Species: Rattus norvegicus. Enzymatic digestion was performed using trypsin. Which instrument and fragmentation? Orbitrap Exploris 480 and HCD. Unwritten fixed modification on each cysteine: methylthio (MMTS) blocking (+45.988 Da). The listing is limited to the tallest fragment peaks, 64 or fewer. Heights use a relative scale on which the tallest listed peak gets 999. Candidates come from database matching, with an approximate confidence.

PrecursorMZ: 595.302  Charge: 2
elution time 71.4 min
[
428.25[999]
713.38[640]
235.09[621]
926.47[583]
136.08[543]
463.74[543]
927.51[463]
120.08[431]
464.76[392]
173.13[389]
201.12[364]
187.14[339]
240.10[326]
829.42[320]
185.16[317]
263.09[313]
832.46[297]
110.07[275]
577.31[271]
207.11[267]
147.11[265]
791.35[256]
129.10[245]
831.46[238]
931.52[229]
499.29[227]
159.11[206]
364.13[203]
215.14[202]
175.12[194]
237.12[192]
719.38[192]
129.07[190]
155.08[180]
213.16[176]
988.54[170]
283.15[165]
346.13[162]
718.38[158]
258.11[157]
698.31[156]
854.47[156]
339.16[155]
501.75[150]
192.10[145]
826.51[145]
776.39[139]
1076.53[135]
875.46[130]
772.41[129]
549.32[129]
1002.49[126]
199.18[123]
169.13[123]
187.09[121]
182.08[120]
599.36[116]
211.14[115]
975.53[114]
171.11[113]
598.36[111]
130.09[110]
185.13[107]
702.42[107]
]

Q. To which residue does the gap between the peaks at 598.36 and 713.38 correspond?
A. The gap amounts to 115.02; the matching residue is aspartate (D) at residue mass 115.03.

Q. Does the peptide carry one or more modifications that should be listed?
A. Negative.

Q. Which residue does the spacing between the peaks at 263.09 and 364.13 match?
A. Difference 101.04, in line with threonine (T) (residue mass 101.05).

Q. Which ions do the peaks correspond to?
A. 129.10 y1-H2O+ | 130.09 y1-NH3+ | 147.11 y1+ | 235.09 a2+ | 263.09 b2+ | 346.13 b3-H2O+ | 364.13 b3+ | 428.25 y4+ | 499.29 y5+ | 598.36 y6+ | 713.38 y7+ | 927.51 y9+

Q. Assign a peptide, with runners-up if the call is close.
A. CLTIDVAPPSK (confidence 99%)

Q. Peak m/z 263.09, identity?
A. m/z 263.09 is identified as b2+, representing the first 2 residues (CL), charge 1+.

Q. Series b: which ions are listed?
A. b2 and b3.